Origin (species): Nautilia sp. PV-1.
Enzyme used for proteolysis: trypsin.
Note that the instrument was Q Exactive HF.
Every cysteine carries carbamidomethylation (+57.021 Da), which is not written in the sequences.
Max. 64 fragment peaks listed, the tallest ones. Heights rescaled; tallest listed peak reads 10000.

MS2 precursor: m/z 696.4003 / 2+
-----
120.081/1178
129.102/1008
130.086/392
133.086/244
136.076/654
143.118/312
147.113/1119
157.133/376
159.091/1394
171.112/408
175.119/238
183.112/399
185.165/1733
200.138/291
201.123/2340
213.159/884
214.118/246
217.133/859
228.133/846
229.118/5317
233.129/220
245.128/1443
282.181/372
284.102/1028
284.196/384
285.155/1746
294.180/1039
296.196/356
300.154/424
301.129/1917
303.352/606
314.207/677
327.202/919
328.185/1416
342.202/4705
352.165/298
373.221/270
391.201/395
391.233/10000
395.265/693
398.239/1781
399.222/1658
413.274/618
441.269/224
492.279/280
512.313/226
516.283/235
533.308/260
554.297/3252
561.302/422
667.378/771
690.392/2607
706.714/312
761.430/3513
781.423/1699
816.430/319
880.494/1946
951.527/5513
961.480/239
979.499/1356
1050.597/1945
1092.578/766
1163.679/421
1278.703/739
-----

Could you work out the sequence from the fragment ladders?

Neutral precursor mass: 1390.786 Da, from m/z 696.4003 at charge 2+.

y ladder as read from the C-terminus, with water plus a proton (19.018) as the base:
y1 147.113: +128.095 = K
y2 294.180: +147.067 = F
y3 391.233: +97.053 = P
y4 554.297: +163.064 = Y
y5 667.378: +113.081 = L/I
y6 781.423: +114.045 = N
y7 880.494: +99.071 = V
y8 951.527: +71.033 = A
y9 1050.597: +99.070 = V
y10 1163.679: +113.082 = L/I
y11 1278.703: +115.024 = D
What remains between the final y ion and the whole peptide (MH+)? 113.09 = L/I

The b ladder begins at 1.007 (a proton) and is read from the N-terminus:
b2 229.118: +228.111 = possibly D + L/I, or E + V, or M + P
b3 342.202: +113.084 = L/I
b4 441.269: +99.067 = V

Spectrum assigned to IDLVAVNLYPFK (calc. 1390.786 Da). These steps cannot tell L from I.

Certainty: confident, 99%
Peaks accounted for: {"imm. F": 120.081, "y1-H2O": 129.102, "y1-NH3": 130.086, "imm. Y": 136.076, "int VA-CO": 143.118, "y1": 147.113, "int VA": 171.112, "int LV-CO": 185.165, "int NL-CO": 200.138, "a2": 201.123, "int LV": 213.159, "int VN": 214.118, "int PF-CO": 217.133, "int NL": 228.133, "b2": 229.118, "int PF": 245.128, "int LVA": 284.196, "int AVN": 285.155, "y2": 294.180, "a3": 314.207, "int VNL": 327.202, "int DLV": 328.185, "b3": 342.202, "y3-H2O": 373.221, "y3": 391.233, "int AVNL": 398.239, "int DLVA": 399.222, "a4": 413.274, "b4": 441.269, "y4": 554.297, "y5": 667.378, "y6": 781.423, "y7": 880.494, "y8": 951.527, "y9": 1050.597, "y10": 1163.679, "y11": 1278.703}